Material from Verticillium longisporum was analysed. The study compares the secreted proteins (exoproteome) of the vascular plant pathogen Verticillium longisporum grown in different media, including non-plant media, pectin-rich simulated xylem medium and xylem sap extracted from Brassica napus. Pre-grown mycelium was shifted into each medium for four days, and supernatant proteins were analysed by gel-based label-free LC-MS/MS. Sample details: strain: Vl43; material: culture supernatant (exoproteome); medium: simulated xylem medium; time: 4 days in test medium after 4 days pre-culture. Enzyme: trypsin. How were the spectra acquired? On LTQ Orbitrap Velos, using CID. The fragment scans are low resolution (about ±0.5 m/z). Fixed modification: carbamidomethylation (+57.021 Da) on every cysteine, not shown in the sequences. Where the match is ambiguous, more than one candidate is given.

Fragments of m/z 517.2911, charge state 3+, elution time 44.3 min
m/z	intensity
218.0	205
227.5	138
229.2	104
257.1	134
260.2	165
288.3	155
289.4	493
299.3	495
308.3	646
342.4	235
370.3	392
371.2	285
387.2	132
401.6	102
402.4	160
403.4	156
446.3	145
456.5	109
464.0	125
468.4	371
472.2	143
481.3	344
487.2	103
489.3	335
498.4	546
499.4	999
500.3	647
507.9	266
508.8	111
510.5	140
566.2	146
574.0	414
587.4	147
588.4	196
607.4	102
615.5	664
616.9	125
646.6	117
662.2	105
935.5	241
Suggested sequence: ILLVEAGPAAPDDLR
Certainty: strong
Alternatives: n/a
Mods: none
Monoisotopic mass: 1548.8512 Da
Backbone bonds with an ion: 3 of 14
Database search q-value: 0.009
Neutral mass: 1548.851 Da
Order not shown by the fragments: I1-A6, G7-A10, P11-D13, L14-R15
Annotated peaks:
218.0	205	?
227.5	138	?
229.2	104	?
257.1	134	?
260.2	165	?
288.3	155	y2
289.4	493	?
299.3	495	?
308.3	646	y5 2+
342.4	235	?
370.3	392	?
371.2	285	?
387.2	132	?
401.6	102	?
402.4	160	?
403.4	156	?
446.3	145	?
456.5	109	y9 2+
464.0	125	?
468.4	371	b10 2+
472.2	143	?
481.3	344	?
487.2	103	?
489.3	335	?
498.4	546	?
499.4	999	?
500.3	647	?
507.9	266	b11-H2O 2+
508.8	111	?
510.5	140	?
566.2	146	?
574.0	414	?
587.4	147	?
588.4	196	?
607.4	102	?
615.5	664	y5
616.9	125	?
646.6	117	?
662.2	105	?
935.5	241	b10